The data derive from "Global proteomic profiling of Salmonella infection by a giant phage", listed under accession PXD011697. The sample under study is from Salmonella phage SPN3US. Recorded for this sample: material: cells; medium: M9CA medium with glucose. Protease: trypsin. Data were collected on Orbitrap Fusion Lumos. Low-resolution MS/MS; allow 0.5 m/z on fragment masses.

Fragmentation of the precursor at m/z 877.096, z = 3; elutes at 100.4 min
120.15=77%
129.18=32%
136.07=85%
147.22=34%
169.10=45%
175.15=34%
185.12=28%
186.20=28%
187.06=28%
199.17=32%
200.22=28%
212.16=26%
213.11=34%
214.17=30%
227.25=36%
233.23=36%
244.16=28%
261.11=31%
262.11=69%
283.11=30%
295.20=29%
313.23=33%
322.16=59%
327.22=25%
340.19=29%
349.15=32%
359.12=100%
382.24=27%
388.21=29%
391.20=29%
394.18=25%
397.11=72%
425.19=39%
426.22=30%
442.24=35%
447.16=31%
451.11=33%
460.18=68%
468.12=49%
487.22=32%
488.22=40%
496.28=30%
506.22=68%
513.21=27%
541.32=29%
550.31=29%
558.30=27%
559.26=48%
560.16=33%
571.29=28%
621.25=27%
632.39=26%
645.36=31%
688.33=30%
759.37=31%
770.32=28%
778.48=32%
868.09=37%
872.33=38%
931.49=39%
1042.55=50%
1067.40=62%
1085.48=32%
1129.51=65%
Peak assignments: {"F immonium": 120.15, "Y immonium": 136.07, "y1": 175.15, "b5²⁺": 244.16, "b4": 388.21, "y3-H2O": 391.20, "b5": 487.22, "y4-H2O": 488.22, "y4": 506.22, "y5": 621.25, "y8": 1067.40}
Proposed peptide: DTNGVYVVPAFTGLGAPYWDPYAR
ID confidence: 0.90
PTMs: none; Theoretical neutral mass: 2628.2649 Da; Bonds covered: 6 of 23; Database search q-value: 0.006; Precursor neutral mass: 2628.266 Da; Order taken from the database: D1-G4, Y6-A16, P17-W19, P21-A23